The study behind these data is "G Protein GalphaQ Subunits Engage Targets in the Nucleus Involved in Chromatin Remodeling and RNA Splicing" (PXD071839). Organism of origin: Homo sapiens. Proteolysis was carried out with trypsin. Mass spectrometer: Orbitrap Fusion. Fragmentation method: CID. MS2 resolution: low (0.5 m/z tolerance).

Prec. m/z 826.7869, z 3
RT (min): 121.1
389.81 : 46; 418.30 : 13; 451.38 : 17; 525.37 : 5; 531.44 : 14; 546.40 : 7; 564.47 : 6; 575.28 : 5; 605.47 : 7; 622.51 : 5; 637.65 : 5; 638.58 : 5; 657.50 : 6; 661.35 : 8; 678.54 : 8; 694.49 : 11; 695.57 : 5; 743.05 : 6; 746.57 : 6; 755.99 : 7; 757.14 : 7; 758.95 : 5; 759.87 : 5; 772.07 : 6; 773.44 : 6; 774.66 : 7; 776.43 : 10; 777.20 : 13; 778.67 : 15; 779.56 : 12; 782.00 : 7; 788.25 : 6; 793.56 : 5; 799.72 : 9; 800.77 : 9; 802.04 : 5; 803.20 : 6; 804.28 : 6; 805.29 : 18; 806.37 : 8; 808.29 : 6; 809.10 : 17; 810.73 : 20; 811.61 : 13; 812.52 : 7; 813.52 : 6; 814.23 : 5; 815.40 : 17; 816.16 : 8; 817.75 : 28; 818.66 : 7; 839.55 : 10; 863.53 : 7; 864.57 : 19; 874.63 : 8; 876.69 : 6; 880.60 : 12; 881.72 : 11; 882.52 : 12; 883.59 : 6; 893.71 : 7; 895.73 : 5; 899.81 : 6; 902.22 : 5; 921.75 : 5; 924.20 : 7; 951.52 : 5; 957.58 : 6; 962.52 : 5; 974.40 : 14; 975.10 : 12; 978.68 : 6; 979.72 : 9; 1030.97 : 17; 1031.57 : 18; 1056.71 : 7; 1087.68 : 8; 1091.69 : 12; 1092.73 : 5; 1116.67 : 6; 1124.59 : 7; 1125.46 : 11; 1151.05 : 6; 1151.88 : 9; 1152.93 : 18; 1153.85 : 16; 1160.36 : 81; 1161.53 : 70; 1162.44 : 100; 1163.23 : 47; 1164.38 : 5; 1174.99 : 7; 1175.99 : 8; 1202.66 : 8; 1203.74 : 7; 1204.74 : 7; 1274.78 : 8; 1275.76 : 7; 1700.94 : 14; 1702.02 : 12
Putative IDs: {"[TMTpro]-LITNSEEIAFYN[Deamidated]GNK[TMTpro]R": "98%"}
Modifications: a TMTpro tag on the N-terminus, deamidation on N12 and a TMTpro tag on K15; Molecular formula: C98[13C]14H178N24[15N]4O34; Theoretical neutral mass: 2477.3411 Da; Precursor mass error: -0.9 ppm; Intensity explained: 21%; Bond coverage: 11 of 15; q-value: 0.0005; From protein: ATP-binding cassette sub-family D member 3 (ABCD3, P28288); Organism: Homo sapiens; Observed mass: 2477.339 Da
Peak assignments:
389.81 → y4^2
418.30 → b1
531.44 → b2
694.49 → y9^2
746.57 → b4
758.95 → y10^2
778.67 → y4
793.56 → b11^2
815.40 → b5-18 or y11-17^2
893.71 → y5
924.20 → y13^2
962.52 → b6
974.40 → y14^2
1030.97 → y15^2
1056.71 → y6
1091.69 → b7
1092.73 → b7+i
1152.93 → b15^2
1274.78 → y8
1700.94 → b12
1702.02 → b12+i